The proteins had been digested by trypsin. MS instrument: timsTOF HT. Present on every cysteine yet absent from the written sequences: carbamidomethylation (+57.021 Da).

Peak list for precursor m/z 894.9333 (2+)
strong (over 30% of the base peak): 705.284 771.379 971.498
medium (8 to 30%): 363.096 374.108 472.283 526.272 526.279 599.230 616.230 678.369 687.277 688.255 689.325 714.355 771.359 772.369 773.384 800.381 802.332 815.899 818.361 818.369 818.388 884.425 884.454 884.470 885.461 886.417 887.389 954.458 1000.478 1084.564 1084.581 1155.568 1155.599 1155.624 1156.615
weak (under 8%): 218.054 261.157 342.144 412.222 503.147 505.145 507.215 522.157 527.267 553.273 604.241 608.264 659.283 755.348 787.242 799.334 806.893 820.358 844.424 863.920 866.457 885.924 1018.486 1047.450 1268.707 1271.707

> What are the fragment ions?
261.16 [y2] | 526.27 [y5] | 714.36 [y7] | 771.38 [y8] | 884.45 [y9] | 971.50 [y10] | 1084.58 [y11] | 1155.62 [y12] | 1268.71 [y13] | 678.37 [y14^2+] | 815.90 [y16^2+] | 705.28 [b7] | 818.37 [b8] | 1018.49 [b10] | 866.46 [y9-18] | 954.46 [y10-17] | 806.89 [y16-18^2+] | 503.15 [b5-18] | 616.23 [b6-18] | 687.28 [b7-18] | 887.39 [b9-18] | 1000.48 [b10-18] | 885.92 [precursor-18^2+] | 886.42 [precursor-17^2+] | 363.10 [internal CDS]

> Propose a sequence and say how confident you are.
TGCDSLAISIGTSHGANK
ID confidence: near certain